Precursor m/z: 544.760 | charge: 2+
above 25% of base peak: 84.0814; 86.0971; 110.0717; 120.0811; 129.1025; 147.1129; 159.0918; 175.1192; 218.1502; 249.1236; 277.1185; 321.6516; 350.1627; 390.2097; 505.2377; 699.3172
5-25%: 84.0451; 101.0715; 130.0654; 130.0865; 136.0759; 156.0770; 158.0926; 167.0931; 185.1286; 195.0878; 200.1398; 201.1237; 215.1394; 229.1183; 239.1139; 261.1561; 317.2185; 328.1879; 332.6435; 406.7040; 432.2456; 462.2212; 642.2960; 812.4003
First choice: FELGHN(deam)GASR
Est. probability: 99%
Calculated mass: 1087.5047 Da | Bonds covered: 5 of 9 | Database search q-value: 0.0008 | Observed mass: 1087.505 Da
Fragment assignments: 120.0811: imm F, 86.0971: imm L/I, 249.1236: a_2, 110.0717: imm H, 277.1185: b_2, 699.3172: b_6, 505.2377: y_5, 321.6516: y_6(2+), 175.1192: y_1, 350.1627: b_6(2+), 812.4003: y_8, 195.0878: GH internal, 158.0926: y_1-NH3, 642.2960: y_6, 84.0451: imm E-H2O, 462.2212: y_9-H2O(2+), 167.0931: GH-CO internal, 406.7040: y_8(2+)

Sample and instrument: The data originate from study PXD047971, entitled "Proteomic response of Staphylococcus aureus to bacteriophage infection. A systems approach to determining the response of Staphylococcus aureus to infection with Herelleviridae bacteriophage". Taxon: Staphylococcus aureus. The sample: strain: SA191REV (sequence type 239); material: cells; medium: LB. Digestion protease: trypsin. Measurements were performed with Q Exactive HF as the instrument.